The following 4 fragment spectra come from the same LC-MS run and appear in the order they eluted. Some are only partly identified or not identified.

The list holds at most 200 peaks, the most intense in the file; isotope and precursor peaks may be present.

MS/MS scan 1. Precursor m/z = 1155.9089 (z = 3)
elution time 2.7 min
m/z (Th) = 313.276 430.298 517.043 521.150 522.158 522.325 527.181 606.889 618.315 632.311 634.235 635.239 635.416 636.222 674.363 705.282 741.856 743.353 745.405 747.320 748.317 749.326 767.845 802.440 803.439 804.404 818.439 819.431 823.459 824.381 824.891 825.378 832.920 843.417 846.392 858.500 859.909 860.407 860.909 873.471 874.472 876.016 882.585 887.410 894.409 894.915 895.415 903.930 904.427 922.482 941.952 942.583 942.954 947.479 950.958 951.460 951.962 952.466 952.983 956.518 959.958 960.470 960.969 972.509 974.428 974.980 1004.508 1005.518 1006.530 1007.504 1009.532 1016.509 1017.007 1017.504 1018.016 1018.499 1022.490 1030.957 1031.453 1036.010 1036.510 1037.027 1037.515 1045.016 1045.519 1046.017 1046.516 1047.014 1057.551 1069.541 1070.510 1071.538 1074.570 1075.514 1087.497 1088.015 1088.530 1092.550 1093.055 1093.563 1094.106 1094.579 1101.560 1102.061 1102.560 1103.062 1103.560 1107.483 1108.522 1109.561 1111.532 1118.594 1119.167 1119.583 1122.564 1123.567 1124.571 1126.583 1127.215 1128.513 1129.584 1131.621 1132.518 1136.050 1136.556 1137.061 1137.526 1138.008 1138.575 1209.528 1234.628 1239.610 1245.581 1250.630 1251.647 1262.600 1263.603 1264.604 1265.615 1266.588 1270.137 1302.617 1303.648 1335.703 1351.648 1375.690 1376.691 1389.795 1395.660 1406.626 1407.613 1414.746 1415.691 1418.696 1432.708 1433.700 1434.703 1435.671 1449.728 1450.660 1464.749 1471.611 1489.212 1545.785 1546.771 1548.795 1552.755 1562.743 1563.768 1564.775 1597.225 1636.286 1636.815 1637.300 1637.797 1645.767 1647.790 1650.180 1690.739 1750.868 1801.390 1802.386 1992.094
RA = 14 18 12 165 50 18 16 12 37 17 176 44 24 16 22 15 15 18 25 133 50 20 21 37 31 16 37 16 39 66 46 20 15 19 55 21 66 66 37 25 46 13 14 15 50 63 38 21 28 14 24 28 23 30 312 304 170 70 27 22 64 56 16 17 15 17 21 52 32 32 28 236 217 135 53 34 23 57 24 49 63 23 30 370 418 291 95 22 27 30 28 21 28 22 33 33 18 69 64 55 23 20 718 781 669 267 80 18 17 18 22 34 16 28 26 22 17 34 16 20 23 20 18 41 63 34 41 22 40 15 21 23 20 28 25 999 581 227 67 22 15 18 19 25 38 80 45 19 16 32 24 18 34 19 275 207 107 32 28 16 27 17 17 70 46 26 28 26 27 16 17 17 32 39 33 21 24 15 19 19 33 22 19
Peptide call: EVGGTDLATNM[Oxidation]AMVGAIASILGIPSMESLEQSVR isolated at M+2
Confidence: 50%
Alternatives: EVGGTDLATNMAM[Oxidation]VGAIASILGIPSMESLEQSVR isolated at M+2 (confidence 40%)
Neutral mass: 3464.705 Da (M+2 peak)
Ions assigned, assuming the first:
618.315 → y5
743.353 → b8
818.439 → y7
873.471 → y16^2
947.479 → y8
956.518 → y18-H2O^2
1245.581 → y11-NH3
1262.600 → y11
1263.603 → y11 isotope
1264.604 → y11 2nd isotope
1265.615 → y11 3rd isotope
1375.690 → y12
1376.691 → y12 isotope
1406.626 → b14
1415.691 → y13-NH3
1432.708 → y13
1433.700 → y13 isotope
1434.703 → y13 2nd isotope
1545.785 → y14
1552.755 → y30-NH3^2
1647.790 → b17

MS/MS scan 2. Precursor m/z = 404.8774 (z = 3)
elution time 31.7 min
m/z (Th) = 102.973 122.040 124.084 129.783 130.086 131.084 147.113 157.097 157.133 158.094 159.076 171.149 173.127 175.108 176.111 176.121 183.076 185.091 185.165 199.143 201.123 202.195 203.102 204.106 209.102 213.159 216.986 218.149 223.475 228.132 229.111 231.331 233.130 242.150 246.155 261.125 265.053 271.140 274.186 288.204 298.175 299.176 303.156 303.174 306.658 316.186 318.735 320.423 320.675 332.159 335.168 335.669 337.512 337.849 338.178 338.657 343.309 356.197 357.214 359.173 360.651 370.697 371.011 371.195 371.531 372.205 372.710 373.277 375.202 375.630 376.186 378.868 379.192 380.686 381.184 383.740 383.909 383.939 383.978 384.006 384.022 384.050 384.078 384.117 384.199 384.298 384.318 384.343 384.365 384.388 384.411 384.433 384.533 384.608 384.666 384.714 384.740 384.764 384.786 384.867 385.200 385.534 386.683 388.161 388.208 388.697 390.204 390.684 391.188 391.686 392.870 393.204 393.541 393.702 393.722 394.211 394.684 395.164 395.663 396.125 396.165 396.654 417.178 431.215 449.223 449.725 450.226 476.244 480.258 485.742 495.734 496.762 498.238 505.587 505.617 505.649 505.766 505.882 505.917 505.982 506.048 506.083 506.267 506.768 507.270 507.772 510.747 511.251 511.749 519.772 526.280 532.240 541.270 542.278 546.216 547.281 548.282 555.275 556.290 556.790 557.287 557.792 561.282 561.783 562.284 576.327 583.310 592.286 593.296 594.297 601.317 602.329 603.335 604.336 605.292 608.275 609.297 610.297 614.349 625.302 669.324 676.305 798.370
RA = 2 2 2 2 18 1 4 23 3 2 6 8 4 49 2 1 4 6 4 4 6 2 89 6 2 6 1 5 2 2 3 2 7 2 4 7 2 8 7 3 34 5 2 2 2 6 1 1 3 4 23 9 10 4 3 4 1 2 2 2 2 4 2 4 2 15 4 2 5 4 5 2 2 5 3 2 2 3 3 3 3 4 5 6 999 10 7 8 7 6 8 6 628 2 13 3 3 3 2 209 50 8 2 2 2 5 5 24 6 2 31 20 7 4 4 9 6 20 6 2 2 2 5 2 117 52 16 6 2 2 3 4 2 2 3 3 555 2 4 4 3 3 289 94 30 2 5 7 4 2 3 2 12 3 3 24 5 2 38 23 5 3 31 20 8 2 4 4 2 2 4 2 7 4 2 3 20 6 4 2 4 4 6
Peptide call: TTIVEGAGEHAK
Confidence: 90%
Mass error: -3.5 ppm
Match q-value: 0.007
Neutral mass: 1211.610 Da
Ions assigned:
130.086 → y1-NH3
147.113 → y1
175.108 → a2
176.111 → a2 isotope
185.091 → b2-H2O
185.165 → int. IV-CO
201.123 → y2-NH3
203.102 → b2
204.106 → b2 isotope
209.102 → int. HA
213.159 → int. IV
218.149 → y2
271.140 → y5^2
298.175 → b3-H2O
299.176 → b3-H2O isotope
306.658 → y6^2
316.186 → b3
335.168 → y7^2
335.669 → y7^2 isotope
337.512 → y10^3
337.849 → y10^3 isotope
338.178 → y3-NH3
371.195 → y11^3
371.531 → y11^3 isotope
390.684 → y8-H2O^2
391.188 → y8-H2O^2 isotope
391.686 → y8-H2O^2 2nd isotope
395.164 → int. AGEH
396.165 → int. AGEH isotope
449.223 → y9^2
449.725 → y9^2 isotope
450.226 → y9^2 2nd isotope
496.762 → y10-H2O^2
498.238 → b10^2
505.766 → y10^2
526.280 → b5-H2O
541.270 → y5
542.278 → y5 isotope
547.281 → y11-H2O^2
556.290 → y11^2
556.790 → y11^2 isotope
557.287 → y11^2 2nd isotope
557.792 → y11^2 3rd isotope
583.310 → b6-H2O
601.317 → b6
669.324 → y7
798.370 → y8

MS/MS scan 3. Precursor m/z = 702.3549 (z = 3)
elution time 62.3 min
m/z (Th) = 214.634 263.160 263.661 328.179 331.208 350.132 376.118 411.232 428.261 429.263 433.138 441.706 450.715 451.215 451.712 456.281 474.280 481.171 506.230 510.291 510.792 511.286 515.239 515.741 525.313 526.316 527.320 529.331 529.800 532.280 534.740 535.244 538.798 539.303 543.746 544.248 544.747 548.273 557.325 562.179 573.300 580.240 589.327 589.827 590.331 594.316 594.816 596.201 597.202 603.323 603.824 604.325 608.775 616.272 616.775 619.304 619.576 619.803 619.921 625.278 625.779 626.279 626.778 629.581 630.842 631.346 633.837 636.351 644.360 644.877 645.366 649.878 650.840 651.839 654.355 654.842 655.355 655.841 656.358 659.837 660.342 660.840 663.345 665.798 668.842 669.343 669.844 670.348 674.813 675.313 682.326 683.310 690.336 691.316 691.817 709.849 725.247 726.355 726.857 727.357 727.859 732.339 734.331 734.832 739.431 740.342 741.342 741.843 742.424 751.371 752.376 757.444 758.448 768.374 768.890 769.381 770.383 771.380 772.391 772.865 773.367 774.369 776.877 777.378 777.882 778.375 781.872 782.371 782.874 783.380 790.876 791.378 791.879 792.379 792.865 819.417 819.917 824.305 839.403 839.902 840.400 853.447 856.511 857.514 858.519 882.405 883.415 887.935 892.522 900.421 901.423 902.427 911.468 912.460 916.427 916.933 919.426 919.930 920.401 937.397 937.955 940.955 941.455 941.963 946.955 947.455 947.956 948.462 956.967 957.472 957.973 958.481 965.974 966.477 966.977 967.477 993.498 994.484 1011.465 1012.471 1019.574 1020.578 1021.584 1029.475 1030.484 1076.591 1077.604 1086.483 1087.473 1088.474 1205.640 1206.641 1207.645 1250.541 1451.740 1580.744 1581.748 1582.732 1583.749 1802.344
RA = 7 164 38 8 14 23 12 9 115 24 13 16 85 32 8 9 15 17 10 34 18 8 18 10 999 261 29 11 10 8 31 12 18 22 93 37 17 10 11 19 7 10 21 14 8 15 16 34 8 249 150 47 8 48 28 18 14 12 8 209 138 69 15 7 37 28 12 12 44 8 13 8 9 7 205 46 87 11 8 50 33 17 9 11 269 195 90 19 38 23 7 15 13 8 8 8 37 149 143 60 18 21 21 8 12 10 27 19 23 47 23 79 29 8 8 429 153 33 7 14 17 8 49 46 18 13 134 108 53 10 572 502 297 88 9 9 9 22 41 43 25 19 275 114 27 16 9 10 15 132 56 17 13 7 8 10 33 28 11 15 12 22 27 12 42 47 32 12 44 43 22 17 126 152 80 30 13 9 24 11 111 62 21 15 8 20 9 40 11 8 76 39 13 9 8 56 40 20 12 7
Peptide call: VIDKTSLVYGQ[Deamidated]MN[Deamidated]EPPGVR
Confidence: 99%
Mass error: -3.9 ppm
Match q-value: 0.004
Neutral mass: 2104.043 Da
Ions assigned:
214.634 → y4^2
263.160 → y5^2
263.661 → y5^2 isotope
331.208 → y3
350.132 → int. YGQ[Deamidated]
376.118 → int. Q[Deamidated]MN[Deamidated]
411.232 → y4-NH3
428.261 → y4
429.263 → y4 isotope
433.138 → int. GQ[Deamidated]MN[Deamidated]
441.706 → y8-H2O^2
450.715 → y8^2
451.215 → y8^2 isotope
456.281 → b4
481.171 → int. YGQ[Deamidated]M
506.230 → y9-H2O^2
510.291 → b9^2
510.792 → b9^2 isotope
515.239 → y9^2
515.741 → y9^2 isotope
525.313 → y5
526.316 → y5 isotope
527.320 → y5 2nd isotope
529.331 → a5
529.800 → b10-H2O^2
534.740 → y10-H2O^2
535.244 → y10-H2O^2 isotope
538.798 → b10^2
539.303 → b10^2 isotope
543.746 → y10^2
544.248 → y10^2 isotope
544.747 → y10^2 2nd isotope
557.325 → b5
594.316 → b11-H2O^2
594.816 → b11-H2O^2 isotope
603.323 → b11^2
603.824 → b11^2 isotope
604.325 → b11^2 2nd isotope
616.272 → y11-H2O^2
616.775 → y11-H2O^2 isotope
625.278 → y11^2
625.779 → y11^2 isotope
626.279 → y11^2 2nd isotope
626.778 → y11^2 3rd isotope
636.351 → y6-H2O
644.360 → b6
645.366 → b6 isotope
654.355 → y6
655.355 → y6 isotope
656.358 → y6 2nd isotope
659.837 → b12-H2O^2
660.342 → b12-H2O^2 isotope
660.840 → b12-H2O^2 2nd isotope
668.842 → b12^2
669.343 → b12^2 isotope
669.844 → b12^2 2nd isotope
670.348 → b12^2 3rd isotope
674.813 → y12^2
675.313 → y12^2 isotope
726.355 → b13^2
726.857 → b13^2 isotope
727.357 → b13^2 2nd isotope
727.859 → b13^2 3rd isotope
739.431 → b7-H2O
751.371 → y7-H2O
752.376 → y7-H2O isotope
757.444 → b7
758.448 → b7 isotope
769.381 → y7
770.383 → y7 isotope
771.380 → y7 2nd isotope
781.872 → b14-H2O^2
782.371 → b14-H2O^2 isotope
782.874 → b14-H2O^2 2nd isotope
783.380 → b14-H2O^2 3rd isotope
790.876 → b14^2
791.378 → b14^2 isotope
791.879 → b14^2 2nd isotope
792.379 → b14^2 3rd isotope
839.403 → b15^2
839.902 → b15^2 isotope
840.400 → b15^2 2nd isotope
856.511 → b8
857.514 → b8 isotope
858.519 → b8 2nd isotope
882.405 → y8-H2O
883.415 → y8-H2O isotope
887.935 → b16^2
900.421 → y8
901.423 → y8 isotope
902.427 → y8 2nd isotope
937.955 → y17-H2O^2
946.955 → y17^2
947.455 → y17^2 isotope
947.956 → y17^2 2nd isotope
948.462 → y17^2 3rd isotope
956.967 → b18-H2O^2
957.472 → b18-H2O^2 isotope
957.973 → b18-H2O^2 2nd isotope
958.481 → b18-H2O^2 3rd isotope
965.974 → b18^2
966.477 → b18^2 isotope
966.977 → b18^2 2nd isotope
967.477 → b18^2 3rd isotope
994.484 → y18-H2O^2
1019.574 → b9
1020.578 → b9 isotope
1021.584 → b9 2nd isotope
1076.591 → b10
1077.604 → b10 isotope
1086.483 → y10
1205.640 → b11
1206.641 → b11 isotope
1207.645 → b11 2nd isotope
1580.744 → b14
1581.748 → b14 isotope

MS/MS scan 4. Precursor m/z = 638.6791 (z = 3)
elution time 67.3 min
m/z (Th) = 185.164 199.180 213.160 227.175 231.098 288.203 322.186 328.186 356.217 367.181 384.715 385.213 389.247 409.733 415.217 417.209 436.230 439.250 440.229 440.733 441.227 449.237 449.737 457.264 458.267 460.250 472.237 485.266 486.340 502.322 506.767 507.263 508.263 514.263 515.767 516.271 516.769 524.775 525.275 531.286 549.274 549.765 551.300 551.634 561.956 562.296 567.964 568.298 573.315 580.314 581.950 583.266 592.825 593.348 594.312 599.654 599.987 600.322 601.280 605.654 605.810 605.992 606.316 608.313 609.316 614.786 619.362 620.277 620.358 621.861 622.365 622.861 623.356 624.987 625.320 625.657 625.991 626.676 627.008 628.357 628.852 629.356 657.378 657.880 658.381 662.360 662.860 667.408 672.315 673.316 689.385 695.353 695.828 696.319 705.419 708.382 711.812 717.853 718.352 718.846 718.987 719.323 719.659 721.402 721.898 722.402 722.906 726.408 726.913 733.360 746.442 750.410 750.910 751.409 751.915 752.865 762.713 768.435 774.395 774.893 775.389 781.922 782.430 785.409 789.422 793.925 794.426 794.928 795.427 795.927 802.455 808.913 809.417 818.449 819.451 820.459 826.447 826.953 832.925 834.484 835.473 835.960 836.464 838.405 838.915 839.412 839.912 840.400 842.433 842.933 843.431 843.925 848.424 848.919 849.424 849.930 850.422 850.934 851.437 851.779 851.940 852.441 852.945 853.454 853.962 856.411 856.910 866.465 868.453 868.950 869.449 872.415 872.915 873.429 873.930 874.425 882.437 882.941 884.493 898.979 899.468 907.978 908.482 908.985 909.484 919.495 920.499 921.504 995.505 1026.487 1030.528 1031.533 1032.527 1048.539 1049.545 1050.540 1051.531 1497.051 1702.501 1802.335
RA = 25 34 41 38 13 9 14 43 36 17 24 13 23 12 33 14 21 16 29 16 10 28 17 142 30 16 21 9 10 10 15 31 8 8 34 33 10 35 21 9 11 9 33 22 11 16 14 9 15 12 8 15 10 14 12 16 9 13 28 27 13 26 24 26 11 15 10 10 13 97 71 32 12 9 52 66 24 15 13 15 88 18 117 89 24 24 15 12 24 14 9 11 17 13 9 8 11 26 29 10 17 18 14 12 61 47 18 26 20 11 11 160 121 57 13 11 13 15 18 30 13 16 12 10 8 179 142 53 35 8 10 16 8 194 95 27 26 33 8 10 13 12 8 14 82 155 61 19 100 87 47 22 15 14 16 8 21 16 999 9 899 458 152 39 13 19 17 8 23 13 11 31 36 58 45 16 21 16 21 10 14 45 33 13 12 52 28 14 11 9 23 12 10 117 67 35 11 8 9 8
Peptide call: VLDSGQ[Deamidated]AGDNVGLLLRGTK
Confidence: 90%
Mass error: -3.3 ppm
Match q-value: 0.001
Neutral mass: 1913.015 Da
Ions assigned:
185.164 → a2
199.180 → int. LL-CO
213.160 → b2
227.175 → int. LL
328.186 → b3
415.217 → b4
472.237 → b5
567.964 → y17^3
568.298 → y17^3 isotope
583.266 → b6-H2O
593.348 → y11^2
601.280 → b6
605.654 → y18^3
605.992 → y18^3 isotope
621.861 → y12^2
622.365 → y12^2 isotope
622.861 → y12^2 2nd isotope
657.378 → y13^2
657.880 → y13^2 isotope
658.381 → y13^2 2nd isotope
672.315 → b7
673.316 → b7 isotope
721.898 → y14^2
722.402 → y14^2 isotope
722.906 → y14^2 2nd isotope
750.410 → y15^2
750.910 → y15^2 isotope
751.409 → y15^2 2nd isotope
751.915 → y15^2 3rd isotope
785.409 → y16-NH3^2
793.925 → y16^2
794.426 → y16^2 isotope
794.928 → y16^2 2nd isotope
795.427 → y16^2 3rd isotope
842.433 → y17-H2O^2
842.933 → y17-H2O^2 isotope
843.431 → y17-H2O^2 2nd isotope
843.925 → y17-H2O^2 3rd isotope
851.437 → y17^2
851.940 → y17^2 isotope
852.441 → y17^2 2nd isotope
852.945 → y17^2 3rd isotope
898.979 → y18-H2O^2
899.468 → y18-NH3^2
907.978 → y18^2
908.482 → y18^2 isotope
908.985 → y18^2 2nd isotope
909.484 → y18^2 3rd isotope

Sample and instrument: The proteins had been digested by trypsin. Acquisition details: instrument LTQ Orbitrap Velos, fragmentation CID.